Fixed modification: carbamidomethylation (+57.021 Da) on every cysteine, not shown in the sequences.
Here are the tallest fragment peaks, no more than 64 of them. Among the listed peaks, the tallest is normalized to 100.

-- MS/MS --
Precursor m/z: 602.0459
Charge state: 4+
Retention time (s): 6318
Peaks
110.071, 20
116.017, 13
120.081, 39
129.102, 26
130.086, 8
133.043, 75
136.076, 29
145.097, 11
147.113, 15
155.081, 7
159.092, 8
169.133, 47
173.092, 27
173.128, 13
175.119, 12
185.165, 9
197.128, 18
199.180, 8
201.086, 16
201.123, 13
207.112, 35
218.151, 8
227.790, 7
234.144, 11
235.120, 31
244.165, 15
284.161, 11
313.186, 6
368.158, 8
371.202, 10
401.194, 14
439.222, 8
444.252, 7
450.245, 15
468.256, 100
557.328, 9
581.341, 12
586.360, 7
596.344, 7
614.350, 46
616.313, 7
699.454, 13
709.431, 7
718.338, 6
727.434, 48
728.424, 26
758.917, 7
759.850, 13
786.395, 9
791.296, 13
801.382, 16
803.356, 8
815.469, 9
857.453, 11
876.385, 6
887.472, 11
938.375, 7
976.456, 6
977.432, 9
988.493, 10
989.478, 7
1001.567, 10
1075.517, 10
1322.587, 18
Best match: KLDSLGLCPVSCSMEFIPHSK
Posterior probability: 0.99
Elemental formula: C104H169N27O32S3; Monoisotopic mass: 2404.1589 Da; Precursor error: -1.8 ppm; Cleavages seen: 13 of 20; Species: Mus musculus
Explained peaks: 468.26 y4 | 133.04 immonium C(cam) | 727.43 b7 | 169.13 int PV-CO | 614.35 b6 | 120.08 immonium F | 235.12 int PH | 129.10 y1-H2O | 110.07 immonium H | 197.13 int PV | 1322.59 y11 | 147.11 y1 | 450.25 y4-H2O | 201.12 int SL | 173.13 int SL-CO | 759.85 y13^2 | 581.34 y5 | 887.47 b8 | 284.16 int PVS | 857.45 y7 | 234.14 y2 | 371.20 y3 | 988.49 y8 | 1075.52 y9 | 557.33 b5 | 130.09 y1-NH3 | 596.34 b6-H2O | 709.43 b7-H2O

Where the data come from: The sample is from Mus musculus. The protein sample was treated with trypsin for digestion. MS2 spectra: HCD, acquired on Orbitrap Exploris 480.